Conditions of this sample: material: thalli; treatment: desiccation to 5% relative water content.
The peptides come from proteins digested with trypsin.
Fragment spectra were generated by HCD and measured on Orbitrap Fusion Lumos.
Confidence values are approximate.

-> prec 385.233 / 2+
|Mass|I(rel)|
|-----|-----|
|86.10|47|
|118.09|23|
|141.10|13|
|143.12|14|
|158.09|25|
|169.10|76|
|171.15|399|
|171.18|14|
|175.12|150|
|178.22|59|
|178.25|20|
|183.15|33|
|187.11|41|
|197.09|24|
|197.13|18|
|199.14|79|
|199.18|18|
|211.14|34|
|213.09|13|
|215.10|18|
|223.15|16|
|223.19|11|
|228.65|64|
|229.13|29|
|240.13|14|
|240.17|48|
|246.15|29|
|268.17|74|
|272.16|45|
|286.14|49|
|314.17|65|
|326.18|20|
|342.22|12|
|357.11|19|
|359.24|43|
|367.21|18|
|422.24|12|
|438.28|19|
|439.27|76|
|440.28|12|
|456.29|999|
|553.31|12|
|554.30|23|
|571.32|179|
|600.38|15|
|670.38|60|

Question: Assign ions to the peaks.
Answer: {"y1 +R": 175.12, "y2 +A": 246.15, "y3 +L": 359.24, "y4 +P": 456.29, "y4 2+": 228.65, "y5 +D": 571.32, "y6 +V": 670.38, "b2 +VV": 199.14, "b3 +D": 314.17, "y1-NH3": 158.09, "y2-NH3": 229.13, "y3-NH3": 342.22, "y4-NH3": 439.27, "y5-H2O": 553.31, "y5-NH3": 554.30, "a2": 171.15, "PL-CO internal": 183.15, "VD-CO internal": 187.11, "PL internal": 211.14, "DP internal": 213.09, "VD internal": 215.10, "immonium L/I": 86.10}

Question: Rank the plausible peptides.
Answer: VVDPLAR
Confidence in the match: 99%
Other contenders: none close

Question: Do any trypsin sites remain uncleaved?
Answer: It has none.